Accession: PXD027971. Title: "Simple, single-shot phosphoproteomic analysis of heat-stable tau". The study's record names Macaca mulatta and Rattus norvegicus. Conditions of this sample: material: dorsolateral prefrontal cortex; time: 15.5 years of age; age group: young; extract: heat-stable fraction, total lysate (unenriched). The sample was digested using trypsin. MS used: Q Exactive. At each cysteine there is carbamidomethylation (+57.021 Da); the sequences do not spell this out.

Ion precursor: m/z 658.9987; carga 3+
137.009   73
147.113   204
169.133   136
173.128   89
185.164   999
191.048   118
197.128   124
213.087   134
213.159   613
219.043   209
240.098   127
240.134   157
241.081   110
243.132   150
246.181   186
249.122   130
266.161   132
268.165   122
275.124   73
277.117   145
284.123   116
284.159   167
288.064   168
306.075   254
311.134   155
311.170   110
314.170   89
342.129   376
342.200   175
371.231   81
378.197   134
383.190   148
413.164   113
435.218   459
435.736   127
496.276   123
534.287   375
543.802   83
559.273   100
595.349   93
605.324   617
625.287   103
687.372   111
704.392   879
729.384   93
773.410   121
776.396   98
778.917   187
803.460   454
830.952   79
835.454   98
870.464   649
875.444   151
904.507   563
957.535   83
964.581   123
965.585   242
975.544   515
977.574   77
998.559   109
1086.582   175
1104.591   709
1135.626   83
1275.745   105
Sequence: unidentified